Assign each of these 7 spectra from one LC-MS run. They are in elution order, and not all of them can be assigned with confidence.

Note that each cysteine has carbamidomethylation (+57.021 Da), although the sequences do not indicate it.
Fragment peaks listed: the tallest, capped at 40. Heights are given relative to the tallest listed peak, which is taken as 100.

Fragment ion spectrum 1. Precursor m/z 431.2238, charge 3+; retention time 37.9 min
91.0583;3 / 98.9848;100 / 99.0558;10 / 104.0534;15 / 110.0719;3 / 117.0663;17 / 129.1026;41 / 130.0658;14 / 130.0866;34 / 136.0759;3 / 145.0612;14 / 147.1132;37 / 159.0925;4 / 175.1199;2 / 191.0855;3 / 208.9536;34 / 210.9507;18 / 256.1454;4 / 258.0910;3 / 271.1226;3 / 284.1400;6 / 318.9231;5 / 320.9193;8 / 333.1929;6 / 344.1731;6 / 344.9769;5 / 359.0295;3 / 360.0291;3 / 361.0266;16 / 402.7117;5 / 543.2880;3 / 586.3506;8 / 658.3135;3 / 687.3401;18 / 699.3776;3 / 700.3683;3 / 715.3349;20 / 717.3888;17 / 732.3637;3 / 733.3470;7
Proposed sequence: no confident match

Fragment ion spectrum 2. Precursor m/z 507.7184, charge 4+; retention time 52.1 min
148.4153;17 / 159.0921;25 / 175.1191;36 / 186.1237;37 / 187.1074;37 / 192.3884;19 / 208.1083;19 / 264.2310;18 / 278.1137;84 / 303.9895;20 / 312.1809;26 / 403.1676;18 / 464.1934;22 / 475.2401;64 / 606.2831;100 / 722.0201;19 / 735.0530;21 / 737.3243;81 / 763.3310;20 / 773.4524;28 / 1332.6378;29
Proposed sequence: no reliable match

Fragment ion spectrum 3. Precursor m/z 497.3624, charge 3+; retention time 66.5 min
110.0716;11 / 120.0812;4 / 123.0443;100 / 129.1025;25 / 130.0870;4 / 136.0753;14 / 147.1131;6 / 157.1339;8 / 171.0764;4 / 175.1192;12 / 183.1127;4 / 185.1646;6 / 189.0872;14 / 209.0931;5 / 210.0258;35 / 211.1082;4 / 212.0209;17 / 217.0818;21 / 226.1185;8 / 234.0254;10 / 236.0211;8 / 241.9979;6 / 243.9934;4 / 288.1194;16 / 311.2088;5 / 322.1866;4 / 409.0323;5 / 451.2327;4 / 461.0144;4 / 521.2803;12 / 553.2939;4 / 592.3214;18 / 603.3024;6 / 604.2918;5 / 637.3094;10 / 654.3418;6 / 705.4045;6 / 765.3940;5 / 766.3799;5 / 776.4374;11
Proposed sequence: not identified

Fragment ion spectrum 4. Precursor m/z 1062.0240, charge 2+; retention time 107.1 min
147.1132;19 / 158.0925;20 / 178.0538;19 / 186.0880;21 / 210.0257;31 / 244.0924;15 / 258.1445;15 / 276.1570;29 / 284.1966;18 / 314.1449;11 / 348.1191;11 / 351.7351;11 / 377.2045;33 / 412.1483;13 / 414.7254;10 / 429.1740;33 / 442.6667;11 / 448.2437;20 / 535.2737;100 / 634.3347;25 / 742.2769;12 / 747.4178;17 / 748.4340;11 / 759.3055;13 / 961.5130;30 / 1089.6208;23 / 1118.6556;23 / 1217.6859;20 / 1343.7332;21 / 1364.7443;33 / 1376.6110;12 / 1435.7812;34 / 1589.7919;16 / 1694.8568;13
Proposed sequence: unassigned

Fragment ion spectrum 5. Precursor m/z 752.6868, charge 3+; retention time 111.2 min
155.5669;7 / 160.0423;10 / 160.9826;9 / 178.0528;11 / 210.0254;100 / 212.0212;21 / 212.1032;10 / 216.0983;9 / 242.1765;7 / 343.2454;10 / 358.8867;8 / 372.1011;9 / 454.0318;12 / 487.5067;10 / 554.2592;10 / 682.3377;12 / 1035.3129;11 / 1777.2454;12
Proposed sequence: TSQNSELNNMQDLVEDYKK, tentative
Peak identities:
682.34 → y(5)

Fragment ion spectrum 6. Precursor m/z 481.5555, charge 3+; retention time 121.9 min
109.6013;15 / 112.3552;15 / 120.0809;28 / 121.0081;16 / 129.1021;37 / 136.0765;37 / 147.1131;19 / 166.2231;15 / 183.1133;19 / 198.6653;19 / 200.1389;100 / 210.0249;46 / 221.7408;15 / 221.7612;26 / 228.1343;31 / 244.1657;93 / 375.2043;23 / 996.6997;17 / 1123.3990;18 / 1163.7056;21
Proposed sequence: unassigned

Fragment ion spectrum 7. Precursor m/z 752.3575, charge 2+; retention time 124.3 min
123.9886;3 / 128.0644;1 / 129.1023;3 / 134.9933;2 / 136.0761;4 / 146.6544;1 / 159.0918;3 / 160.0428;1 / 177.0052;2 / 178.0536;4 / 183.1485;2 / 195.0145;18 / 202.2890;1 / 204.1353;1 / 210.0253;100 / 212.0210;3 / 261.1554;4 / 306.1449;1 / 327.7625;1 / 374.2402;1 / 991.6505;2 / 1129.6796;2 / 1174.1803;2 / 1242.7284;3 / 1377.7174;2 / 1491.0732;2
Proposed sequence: no confident match

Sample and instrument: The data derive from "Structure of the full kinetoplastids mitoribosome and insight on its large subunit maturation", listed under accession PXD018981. The study covers Leishmania tarentolae and Trypanosoma cruzi cruzi. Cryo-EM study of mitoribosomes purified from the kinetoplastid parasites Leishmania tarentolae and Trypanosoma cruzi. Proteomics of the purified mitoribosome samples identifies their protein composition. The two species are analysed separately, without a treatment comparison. Proteins were cut into peptides with trypsin. MS instrument: Q Exactive.